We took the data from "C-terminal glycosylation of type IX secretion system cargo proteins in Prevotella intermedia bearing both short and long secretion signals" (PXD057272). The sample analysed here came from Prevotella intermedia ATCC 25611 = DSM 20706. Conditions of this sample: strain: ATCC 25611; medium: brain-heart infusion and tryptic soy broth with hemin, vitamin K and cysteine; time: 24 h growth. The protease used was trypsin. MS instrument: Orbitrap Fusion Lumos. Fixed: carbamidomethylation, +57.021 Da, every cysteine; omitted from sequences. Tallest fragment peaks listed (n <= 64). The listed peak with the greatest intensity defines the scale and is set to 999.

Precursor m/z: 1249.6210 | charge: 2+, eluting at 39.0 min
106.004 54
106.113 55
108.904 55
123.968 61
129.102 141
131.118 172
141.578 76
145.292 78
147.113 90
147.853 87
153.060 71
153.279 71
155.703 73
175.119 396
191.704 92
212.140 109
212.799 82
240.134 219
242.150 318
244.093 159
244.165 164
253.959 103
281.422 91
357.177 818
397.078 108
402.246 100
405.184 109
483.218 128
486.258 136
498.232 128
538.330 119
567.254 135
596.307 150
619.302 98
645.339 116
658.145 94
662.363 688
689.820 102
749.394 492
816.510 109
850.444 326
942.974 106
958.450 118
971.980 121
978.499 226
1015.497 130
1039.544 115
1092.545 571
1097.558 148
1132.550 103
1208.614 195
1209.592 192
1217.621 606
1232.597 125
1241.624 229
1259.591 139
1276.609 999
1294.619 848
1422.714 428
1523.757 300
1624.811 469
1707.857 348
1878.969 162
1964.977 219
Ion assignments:
- y(1), 175.119
- b(2), 242.150
- QD internal, 244.093
- b(3), 357.177
- y(3), 402.246
- b(6)-H2O, 596.307
- y(5)-NH3, 645.339
- y(5), 662.363
- y(6), 749.394
- y(7), 850.444
- y(15)^2, 942.974
- b(9)-NH3, 958.450
- y(8), 978.499
- y(9), 1092.545
- precursor-CH4SO^2, 1217.621
- y(10)-H2O, 1276.609
- y(10), 1294.619
- y(11), 1422.714
- y(12), 1523.757
- y(13), 1624.811
- y(14)-CH4SO, 1707.857
- y(17)-CH4SO, 1964.977
Putative peptide: LQDLSGLM[+15.9949]TTKW[+15.9949]NQTSPYNLR, 90%
PTMs: oxidation on M8 and oxidation on W12
Monoisotopic mass: 2497.2271 Da
Mass error: +0.1 ppm
Explained intensity: 64%
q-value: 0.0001
Observed mass: 2497.227 Da